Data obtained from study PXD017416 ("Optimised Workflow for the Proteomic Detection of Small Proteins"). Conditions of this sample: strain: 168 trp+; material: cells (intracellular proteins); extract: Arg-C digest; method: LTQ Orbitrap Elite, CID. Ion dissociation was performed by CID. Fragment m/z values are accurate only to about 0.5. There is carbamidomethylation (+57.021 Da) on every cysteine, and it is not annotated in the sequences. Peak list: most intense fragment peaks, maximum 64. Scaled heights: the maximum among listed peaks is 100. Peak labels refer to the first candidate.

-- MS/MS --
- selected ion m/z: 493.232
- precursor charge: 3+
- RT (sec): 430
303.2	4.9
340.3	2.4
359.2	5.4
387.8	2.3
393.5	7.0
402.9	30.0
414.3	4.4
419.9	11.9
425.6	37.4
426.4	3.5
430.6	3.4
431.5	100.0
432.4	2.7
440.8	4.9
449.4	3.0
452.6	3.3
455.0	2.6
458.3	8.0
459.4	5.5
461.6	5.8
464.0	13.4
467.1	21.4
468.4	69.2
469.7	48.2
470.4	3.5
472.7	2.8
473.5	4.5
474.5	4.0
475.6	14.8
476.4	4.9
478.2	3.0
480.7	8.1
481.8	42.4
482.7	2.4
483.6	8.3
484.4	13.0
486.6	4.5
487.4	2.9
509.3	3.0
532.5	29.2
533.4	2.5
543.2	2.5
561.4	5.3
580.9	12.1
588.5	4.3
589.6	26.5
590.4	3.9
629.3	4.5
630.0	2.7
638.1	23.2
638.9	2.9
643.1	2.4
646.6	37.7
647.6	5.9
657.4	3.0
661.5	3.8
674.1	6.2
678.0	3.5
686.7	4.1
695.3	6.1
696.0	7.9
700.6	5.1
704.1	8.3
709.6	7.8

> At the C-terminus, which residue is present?
R (arginine).

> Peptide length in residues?
13 residues.

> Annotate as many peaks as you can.
303.2: y3; 402.9: y7++; 431.5: y11+++; 468.4: y8++; 469.7: y12+++; 532.5: y9++; 589.6: y10++; 646.6: y11++; 704.1: y12++

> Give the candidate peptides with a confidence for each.
ADNNKMSREEAGR
Match confidence: 99%

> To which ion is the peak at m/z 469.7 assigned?
The peak at m/z 469.7 comes from y12+++, that is, the last 12 residues (DNNKMSREEAGR), charge 3+.